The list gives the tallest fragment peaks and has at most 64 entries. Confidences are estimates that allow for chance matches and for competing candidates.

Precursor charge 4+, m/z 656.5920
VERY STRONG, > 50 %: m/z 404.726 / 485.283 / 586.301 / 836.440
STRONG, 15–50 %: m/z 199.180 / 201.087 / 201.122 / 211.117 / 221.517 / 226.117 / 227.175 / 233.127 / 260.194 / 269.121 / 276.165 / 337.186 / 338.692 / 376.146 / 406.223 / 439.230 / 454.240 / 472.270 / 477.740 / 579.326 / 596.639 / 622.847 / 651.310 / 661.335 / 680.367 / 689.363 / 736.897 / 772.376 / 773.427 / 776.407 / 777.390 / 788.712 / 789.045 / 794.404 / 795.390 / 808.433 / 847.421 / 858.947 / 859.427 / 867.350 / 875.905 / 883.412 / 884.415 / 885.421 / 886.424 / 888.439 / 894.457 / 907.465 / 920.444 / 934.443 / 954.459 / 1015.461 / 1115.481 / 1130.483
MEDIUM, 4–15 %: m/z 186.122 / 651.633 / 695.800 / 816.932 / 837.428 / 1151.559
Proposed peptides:
1) ARPFPD(-h2o)GLAEDIDKGEVSARQELK, 0.35
Neutral mass: 2622.339 Da
Peaks accounted for: 836.440 (b8) | 472.270 (b4) | 894.457 (y16 2+) | 680.367 (y12 2+) | 858.947 (y15 2+) | 789.045 (b22 3+ isotope) | 260.194 (y2) | 907.465 (b9) | 847.421 (b16 2+) | 622.847 (y11 2+) | 211.117 (b2-NH3) | 596.639 (y16 3+) | 736.897 (y13 2+) | 888.439 (b17-NH3 2+) | 454.240 (b9 2+) | 788.712 (b22 3+) | 1151.559 (b11)

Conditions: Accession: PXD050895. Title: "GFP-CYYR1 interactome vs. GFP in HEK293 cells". The origin of the sample is Homo sapiens. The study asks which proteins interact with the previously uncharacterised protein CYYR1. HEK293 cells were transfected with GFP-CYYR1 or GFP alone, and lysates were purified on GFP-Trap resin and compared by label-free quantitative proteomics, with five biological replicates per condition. Sample conditions: strain: HEK293; material: cell lysate; extract: GFP-Trap affinity pull-down. The enzyme used for digestion was trypsin. The spectra come from Q Exactive HF-X, and fragmentation was by HCD.